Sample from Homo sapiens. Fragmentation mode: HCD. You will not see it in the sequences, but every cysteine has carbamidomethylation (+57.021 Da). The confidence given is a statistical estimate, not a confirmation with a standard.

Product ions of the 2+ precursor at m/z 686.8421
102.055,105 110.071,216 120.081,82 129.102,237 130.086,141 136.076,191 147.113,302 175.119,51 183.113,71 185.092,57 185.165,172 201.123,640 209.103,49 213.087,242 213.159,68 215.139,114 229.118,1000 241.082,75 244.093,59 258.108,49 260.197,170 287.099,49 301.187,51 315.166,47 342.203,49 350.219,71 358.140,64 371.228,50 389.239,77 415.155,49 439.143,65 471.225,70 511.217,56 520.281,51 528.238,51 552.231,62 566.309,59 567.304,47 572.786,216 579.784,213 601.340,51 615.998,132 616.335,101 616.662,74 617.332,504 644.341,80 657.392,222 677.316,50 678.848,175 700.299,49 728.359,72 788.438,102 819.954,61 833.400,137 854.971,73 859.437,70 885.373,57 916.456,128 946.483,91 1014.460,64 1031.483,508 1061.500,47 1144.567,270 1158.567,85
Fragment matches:
y1: 147.113
y2: 260.197
y3: 389.239
y4: 520.281
y5: 617.332
y7: 859.437
y8: 916.456
y9: 1031.483
y10: 1144.567
y10++: 572.786
b2: 229.118
b3: 342.203
y1-H2O: 129.102
y1-NH3: 130.086
y3-H2O: 371.228
y6-NH3: 728.359
y9-NH3: 1014.460
a2: 201.123
N[+0.9840]GN internal: 287.099
N[+0.9840]GNQ internal: 415.155
PMEI internal: 471.225
imm. E: 102.055
Candidate sequences:
#1 VELN[+0.9840]GNQPMEIK: almost certain
Elemental formula: C58H97N15O21S; Calculated mass: 1371.6704 Da; Mass error: -0.6 ppm; From protein: Ubiquitin-like modifier-activating enzyme 1 (UBA1, P22314); Residues: 257-268; Measured neutral mass: 1371.670 Da; Order not fixed by the main ion series: V1-E2, N6-Q7